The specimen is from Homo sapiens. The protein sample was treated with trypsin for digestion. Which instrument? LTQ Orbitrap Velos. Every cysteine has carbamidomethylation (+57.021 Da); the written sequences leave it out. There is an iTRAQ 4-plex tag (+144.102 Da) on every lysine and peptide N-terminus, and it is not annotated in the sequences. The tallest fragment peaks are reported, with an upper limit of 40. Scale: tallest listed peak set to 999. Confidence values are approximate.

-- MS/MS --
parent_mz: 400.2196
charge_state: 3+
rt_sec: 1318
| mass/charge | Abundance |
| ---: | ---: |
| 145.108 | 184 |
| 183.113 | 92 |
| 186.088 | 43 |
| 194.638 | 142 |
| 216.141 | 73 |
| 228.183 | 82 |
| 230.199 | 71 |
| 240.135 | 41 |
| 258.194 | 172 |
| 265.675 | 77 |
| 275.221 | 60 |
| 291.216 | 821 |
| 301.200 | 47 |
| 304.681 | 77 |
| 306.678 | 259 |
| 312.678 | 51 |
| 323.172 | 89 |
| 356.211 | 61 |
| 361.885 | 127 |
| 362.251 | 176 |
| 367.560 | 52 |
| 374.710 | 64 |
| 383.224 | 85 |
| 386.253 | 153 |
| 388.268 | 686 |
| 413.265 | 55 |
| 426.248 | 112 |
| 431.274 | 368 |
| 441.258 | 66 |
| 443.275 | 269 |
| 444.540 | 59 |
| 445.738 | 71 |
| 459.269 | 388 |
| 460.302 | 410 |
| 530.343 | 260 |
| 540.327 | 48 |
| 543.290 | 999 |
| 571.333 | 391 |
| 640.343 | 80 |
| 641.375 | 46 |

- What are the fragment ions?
  145.108 cleaved tag; 186.088 int(QG); 216.141 y_3-H3PO4++; 230.199 a_1; 258.194 b_1; 265.675 y_4-H3PO4++; 291.216 y_1; 362.251 y_2; 367.560 precursor-H3PO4+++; 386.253 b_2; 426.248 b_3-NH3; 431.274 y_3-H3PO4; 443.275 b_3; 530.343 y_4-H3PO4; 571.333 b_4

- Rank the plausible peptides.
  #1 LQGQVS(ph)AK	very high, 99%

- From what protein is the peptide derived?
  Kinesin-like protein KIF20A (KIF20A, O95235), residues 820 to 827.